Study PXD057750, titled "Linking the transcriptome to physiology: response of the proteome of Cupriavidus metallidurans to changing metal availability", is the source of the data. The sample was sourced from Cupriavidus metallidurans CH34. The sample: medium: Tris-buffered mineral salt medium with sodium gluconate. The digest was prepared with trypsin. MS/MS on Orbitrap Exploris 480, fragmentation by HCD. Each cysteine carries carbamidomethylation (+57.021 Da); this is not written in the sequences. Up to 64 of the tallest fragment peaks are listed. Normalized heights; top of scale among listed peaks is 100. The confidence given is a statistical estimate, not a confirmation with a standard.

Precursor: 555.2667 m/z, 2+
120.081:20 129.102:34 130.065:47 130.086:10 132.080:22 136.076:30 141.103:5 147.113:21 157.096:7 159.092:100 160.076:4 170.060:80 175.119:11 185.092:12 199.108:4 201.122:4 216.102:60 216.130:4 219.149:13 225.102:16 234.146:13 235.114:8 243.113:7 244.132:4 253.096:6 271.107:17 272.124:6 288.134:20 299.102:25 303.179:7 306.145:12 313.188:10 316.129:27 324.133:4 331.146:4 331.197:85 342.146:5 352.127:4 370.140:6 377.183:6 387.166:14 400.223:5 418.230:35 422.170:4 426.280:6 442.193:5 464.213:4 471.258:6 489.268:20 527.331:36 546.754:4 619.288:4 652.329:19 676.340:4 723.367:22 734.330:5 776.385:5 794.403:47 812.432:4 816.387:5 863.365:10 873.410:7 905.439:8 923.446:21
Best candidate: WEAAYASPSK [99%]
Formula: C51H72N12O16
Monoisotopic mass: 1108.5189 Da
Share of listed intensity explained: 55%
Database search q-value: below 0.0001
Taxon: Cupriavidus metallidurans
Order not shown by the fragments: none
Peak identities:
- y1-H2O, 129.102
- y1-NH3, 130.086
- Imm-Y, 136.076
- y1, 147.113
- internal SP-CO, 157.096
- Imm-W, 159.092
- internal SP, 185.092
- y2, 234.146
- internal EAA, 272.124
- a2, 288.134
- internal AAY, 306.145
- y3-H2O, 313.188
- b2, 316.129
- y3, 331.197
- internal AAYA, 377.183
- b3, 387.166
- y4, 418.230
- y5-H2O, 471.258
- y5, 489.268
- p-NH3++, 546.754
- y6, 652.329
- y7, 723.367
- y8-H2O, 776.385
- y8, 794.403
- y9-H2O, 905.439
- y9, 923.446